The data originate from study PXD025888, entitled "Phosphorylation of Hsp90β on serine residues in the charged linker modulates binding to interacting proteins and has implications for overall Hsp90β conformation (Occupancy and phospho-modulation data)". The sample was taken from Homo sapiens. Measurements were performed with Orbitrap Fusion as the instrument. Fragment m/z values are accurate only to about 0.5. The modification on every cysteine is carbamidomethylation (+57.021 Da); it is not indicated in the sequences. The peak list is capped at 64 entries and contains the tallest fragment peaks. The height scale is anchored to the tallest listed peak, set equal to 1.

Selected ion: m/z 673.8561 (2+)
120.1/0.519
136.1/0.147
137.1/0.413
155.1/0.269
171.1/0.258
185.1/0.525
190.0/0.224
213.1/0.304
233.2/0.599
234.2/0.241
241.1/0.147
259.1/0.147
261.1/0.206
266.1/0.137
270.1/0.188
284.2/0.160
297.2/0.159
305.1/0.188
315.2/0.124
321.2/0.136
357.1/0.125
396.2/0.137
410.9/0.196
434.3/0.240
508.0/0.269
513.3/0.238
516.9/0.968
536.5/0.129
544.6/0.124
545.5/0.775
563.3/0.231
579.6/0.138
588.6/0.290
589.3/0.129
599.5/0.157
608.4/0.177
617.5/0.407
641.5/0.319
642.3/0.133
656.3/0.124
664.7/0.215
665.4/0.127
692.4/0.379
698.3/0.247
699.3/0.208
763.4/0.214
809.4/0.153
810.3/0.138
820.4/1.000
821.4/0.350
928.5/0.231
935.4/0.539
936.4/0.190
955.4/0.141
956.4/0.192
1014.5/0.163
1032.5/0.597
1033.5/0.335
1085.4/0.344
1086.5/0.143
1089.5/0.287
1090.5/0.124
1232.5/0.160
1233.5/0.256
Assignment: LGSGPDGAEEIK[+8.0142]R[+10.0083]
Match probability: 99%
Modified residues: a heavy SILAC label on K12 and a heavy SILAC label on R13
Chemical formula: C43[13C]12H93N11[15N]6O21
Calculated monoisotopic mass: 1345.6957 Da
Precursor error: +1.5 ppm
Intensity explained: 49%
Source protein: Ribosomal protein S6 kinase alpha-1 (RPS6KA1, Q15418)
Residues: 305-317
Precursor neutral mass: 1345.698 Da
Residues the ladder does not order: none
Explained peaks: 820.4 y7 | 516.9 y9²⁺ | 545.5 y10²⁺ | 1032.5 y9 | 935.4 y8 | 185.1 y1 | 617.5 y12²⁺ | 692.4 y5 | 821.4 y7 isotope | 1033.5 y9 isotope | 1089.5 y10 | 171.1 b2 | 1233.5 y12 | 434.3 y3 | 563.3 y4 | 763.4 y6 | 410.9 y7²⁺ | 936.4 y8 isotope | 1014.5 y9-H2O | 297.2 b4-H2O | 321.2 y2 | 315.2 b4 | 1090.5 y10 isotope